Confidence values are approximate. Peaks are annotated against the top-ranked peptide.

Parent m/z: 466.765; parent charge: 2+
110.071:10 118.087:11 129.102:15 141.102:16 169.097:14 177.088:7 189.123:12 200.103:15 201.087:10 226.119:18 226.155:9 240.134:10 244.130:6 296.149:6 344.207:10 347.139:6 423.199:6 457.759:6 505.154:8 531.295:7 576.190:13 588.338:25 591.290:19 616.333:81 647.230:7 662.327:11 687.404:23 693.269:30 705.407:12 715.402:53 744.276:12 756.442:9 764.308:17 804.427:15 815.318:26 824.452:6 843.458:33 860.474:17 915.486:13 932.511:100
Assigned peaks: y(2) at 177.088, b(2) at 226.155, prec-H2O^2 at 457.759, b(5) at 531.295, b(7) at 756.442, y(8) at 804.427
Putative IDs:
#1 KPGTFPKSA (high, 90%)
PTMs: none | Formula: C43H69N11O12 | Calculated mass: 931.5127 Da | Explained intensity: 7% | Protein match: Histone acetyltransferase KAT6B (KAT6B, Q8WYB5) | Species: Homo sapiens | Measured neutral mass: 931.515 Da

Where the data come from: The specimen is from Homo sapiens. The sample: material: primary tumor tissue (large intestine); clinical group: mucinous adenocarcinoma; extract: HLA class I peptides (W6/32 immunoprecipitation). Which protease was used? None; the peptides were measured undigested. Instrument for these spectra: Orbitrap Ascend.